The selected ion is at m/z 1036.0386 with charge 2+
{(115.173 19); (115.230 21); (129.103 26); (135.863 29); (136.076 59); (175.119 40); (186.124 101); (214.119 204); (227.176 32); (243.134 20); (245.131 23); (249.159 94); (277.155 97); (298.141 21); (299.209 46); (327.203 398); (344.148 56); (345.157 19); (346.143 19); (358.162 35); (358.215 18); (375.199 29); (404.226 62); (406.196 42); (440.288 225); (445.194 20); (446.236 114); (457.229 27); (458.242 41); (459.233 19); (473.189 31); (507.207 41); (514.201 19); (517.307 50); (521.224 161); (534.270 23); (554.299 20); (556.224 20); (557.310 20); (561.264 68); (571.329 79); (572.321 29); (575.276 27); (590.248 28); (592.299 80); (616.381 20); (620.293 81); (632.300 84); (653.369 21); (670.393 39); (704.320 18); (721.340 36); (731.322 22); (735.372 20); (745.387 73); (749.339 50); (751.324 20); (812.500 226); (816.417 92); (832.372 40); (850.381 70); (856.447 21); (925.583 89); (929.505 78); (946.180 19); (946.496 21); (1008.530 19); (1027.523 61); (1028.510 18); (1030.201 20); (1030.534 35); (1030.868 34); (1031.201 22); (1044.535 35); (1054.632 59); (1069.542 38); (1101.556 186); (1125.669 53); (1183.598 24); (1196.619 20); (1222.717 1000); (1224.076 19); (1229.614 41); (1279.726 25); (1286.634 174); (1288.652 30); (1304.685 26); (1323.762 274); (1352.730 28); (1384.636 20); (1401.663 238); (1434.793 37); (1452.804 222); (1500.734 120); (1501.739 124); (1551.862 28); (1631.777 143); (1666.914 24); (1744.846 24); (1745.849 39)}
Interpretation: NVLIMVDGQGDLALADAAER (confidence 90%)
Mods: none; Molecular formula: C87H147N25O31S; Monoisotopic mass: 2070.0416 Da; Precursor error: +10.2 ppm; Share of listed intensity explained: 42%; Bonds covered: 17 of 19; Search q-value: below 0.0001; Protein match: Xylose isomerase domain-containing protein TIM barrel (Celly_1666, F0RAT4); Position in protein: 123-142; Order not shown by the fragments: N1-V2, A18-E19
Ion assignments: b3 327.203, y14 1401.663, b4 440.288, b2 214.119, y11 1101.556, y13 1286.634, y16 1631.777, y15 M+1 1501.739, y15 1500.734, y4 446.236, a2 186.124, y8 816.417, y6 632.300, b5 571.329, y9 929.505, y7 745.387, y5 561.264, b10 1027.523, a3 299.209, y12 1229.614, y1 175.119, y17 M+1 1745.849, b6 670.393, y10 1044.535, y3 375.199, y17 1744.846, b6-17 653.369, b5-17 554.299, y14-17 1384.636, internal-MVD 346.143, internal-LIM 358.215
Looks chimeric with: YLEDVETPAELPVVISAAR (2+), giving b2 277.155, y4 404.226, b3 406.196, y5 517.307, b4 521.224, y6 616.381, b5 620.293, b6 749.339, y8 812.500, b7 850.381, y9 925.583, y10 1054.632, y11 1125.669, y12 1222.717, y13 1323.762, y14 1452.804

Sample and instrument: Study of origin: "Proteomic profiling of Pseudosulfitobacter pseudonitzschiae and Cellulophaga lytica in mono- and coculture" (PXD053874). Species in the dataset: Cellulophaga lytica and Pseudosulfitobacter pseudonitzschiae. The sample: material: cells from agar colonies; medium: RMAR agar (1.2% agar). Proteolytic enzyme: trypsin. These are HCD spectra acquired on Orbitrap Exploris 480.